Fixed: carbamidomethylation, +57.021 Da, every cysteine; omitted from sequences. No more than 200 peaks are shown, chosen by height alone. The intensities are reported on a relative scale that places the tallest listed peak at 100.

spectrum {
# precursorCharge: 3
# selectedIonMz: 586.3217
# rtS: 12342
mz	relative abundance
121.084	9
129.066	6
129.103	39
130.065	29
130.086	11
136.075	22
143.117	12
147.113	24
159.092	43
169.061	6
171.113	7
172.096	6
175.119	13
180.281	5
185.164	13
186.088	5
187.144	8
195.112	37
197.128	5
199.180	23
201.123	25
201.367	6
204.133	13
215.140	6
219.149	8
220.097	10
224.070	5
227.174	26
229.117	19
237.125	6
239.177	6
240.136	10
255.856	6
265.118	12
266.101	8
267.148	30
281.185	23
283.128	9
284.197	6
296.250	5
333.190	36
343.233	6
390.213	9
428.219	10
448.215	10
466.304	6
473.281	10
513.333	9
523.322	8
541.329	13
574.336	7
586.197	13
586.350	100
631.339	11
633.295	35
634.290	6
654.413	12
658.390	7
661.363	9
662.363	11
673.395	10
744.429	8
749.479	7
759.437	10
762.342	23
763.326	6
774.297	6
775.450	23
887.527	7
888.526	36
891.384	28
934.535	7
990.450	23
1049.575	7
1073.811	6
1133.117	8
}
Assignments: 147.113 (y1), 333.190 (y2), 448.215 (y3), 633.295 (y5), 762.342 (y6), 891.384 (y7), 990.450 (y8), 171.113 (b2), 541.329 (b6), 654.413 (b7), 129.103 (y1-H2O), 130.086 (y1-NH3), 240.136 (b3-H2O), 466.304 (b5-H2O), 523.322 (b6-H2O), 749.479 (b8-H2O), 143.117 (a2), 284.197 (LIG internal), 159.092 (imm. W)
Assignment: LGSLIGLLVEEGQDWK
Chance of being right: 0.99
PTMs: none
Error: +1.5 ppm
Bonds covered: 10 of 15
Protein match: Acetyltransferase component of pyruvate dehydrogenase complex (PDHX, H0ZII2)
Observed mass: 1755.943 Da

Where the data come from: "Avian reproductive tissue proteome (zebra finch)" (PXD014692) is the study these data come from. The sample comes from Taeniopygia guttata. Sample conditions: run type: fraction series; extract: RIPA buffer protein extract, SDS-PAGE in-gel tryptic digest. Proteolysis: trypsin. Acquisition details: instrument Q Exactive, fragmentation HCD.